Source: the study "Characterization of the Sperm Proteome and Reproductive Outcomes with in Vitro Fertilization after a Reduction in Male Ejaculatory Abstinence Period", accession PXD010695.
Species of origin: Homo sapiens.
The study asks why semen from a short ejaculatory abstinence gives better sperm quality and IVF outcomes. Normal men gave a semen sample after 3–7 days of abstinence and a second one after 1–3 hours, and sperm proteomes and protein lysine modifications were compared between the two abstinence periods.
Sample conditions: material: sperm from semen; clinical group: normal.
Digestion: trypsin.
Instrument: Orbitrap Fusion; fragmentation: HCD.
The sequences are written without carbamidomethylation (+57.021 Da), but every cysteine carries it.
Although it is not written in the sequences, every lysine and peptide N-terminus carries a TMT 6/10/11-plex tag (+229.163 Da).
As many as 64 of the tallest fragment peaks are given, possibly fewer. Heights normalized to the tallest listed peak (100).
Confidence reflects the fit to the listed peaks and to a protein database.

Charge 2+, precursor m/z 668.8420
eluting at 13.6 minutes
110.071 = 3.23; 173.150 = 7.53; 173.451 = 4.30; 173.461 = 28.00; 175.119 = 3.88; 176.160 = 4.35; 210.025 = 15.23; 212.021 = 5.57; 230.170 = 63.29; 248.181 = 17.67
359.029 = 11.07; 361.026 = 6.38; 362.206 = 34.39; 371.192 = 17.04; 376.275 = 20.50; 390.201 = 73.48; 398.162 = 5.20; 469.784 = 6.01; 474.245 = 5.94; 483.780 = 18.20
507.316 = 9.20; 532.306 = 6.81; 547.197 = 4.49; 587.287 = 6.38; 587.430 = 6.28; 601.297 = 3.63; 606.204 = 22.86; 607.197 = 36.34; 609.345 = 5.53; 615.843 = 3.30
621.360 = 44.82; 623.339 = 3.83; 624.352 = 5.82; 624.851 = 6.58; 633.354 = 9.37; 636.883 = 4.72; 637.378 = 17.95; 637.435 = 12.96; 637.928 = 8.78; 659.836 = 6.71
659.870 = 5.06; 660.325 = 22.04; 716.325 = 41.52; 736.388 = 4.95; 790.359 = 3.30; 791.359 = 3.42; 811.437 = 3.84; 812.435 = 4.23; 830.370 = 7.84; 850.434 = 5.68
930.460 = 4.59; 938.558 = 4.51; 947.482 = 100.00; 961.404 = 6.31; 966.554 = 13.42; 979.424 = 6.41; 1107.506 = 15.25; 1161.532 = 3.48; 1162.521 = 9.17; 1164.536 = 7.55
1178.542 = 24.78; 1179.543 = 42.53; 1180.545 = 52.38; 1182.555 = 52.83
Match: CPNDNMK
Est. probability: 99%
Modifications: only the fixed ones
Chemical formula: C49[13C]8H95N13[15N]2O17S2
Calculated mass: 1335.6681 Da
Precursor error: +1.0 ppm
Explained intensity: 44%
Cleavages seen: 6 of 6
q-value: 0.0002
Measured neutral mass: 1335.669 Da
Peaks accounted for:
  376.275 y1
  507.316 y2
  621.360 y3
  736.388 y4
  850.434 y5
  947.482 y6
  474.245 y6^2+
  390.201 b1
  601.297 b3
  716.325 b4
  830.370 b5
  961.404 b6
  930.460 y6-NH3
  362.206 a1
  659.836 parent-H2O^2+
  660.325 parent-NH3^2+
  230.170 whole tag